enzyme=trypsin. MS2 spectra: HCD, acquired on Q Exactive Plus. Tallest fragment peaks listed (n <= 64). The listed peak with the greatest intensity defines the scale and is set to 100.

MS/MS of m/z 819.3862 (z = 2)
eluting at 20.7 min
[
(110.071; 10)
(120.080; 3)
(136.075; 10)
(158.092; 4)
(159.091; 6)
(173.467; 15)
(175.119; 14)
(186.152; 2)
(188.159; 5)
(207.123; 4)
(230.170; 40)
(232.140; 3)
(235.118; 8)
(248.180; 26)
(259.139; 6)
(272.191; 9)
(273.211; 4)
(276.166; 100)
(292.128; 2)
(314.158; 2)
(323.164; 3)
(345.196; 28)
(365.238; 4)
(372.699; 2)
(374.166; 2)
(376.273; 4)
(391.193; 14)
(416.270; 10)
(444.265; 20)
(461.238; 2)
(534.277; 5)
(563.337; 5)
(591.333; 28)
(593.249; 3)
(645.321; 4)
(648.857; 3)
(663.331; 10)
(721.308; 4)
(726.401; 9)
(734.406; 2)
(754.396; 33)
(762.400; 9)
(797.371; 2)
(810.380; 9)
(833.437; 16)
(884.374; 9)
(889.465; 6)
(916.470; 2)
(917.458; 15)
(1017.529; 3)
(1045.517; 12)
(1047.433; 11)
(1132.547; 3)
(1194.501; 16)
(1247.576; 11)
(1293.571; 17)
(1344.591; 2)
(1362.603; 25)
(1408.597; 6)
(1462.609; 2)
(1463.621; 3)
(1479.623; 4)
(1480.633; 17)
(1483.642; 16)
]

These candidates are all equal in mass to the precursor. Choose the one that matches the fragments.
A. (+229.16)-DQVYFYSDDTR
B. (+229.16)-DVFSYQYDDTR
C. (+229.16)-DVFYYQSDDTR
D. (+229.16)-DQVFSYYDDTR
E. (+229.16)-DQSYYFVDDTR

Chosen: C ((+229.16)-DVFYYQSDDTR). Match counts for b and y ions: 10 for A, 12 for B, 18 for C, 8 for D and 8 for E.

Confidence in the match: almost certain, 99%
Peaks accounted for: 120.080 (F immonium), 136.075 (Y immonium), 158.092 (y1-NH3), 175.119 (y1), 230.170 (intact tag), 259.139 (y2-NH3), 276.166 (y2), 292.128 (internal YQ), 345.196 (b1), 374.166 (y3-NH3), 391.193 (y3), 416.270 (a2), 444.265 (b2), 563.337 (a3), 591.333 (b3), 593.249 (y5), 721.308 (y6), 726.401 (a4), 754.396 (b4), 810.380 (precursor-H2O++), 884.374 (y7), 889.465 (a5), 917.458 (b5), 1045.517 (b6), 1047.433 (y8), 1132.547 (b7), 1194.501 (y9), 1247.576 (b8), 1293.571 (y10), 1344.591 (b9-H2O), 1362.603 (b9)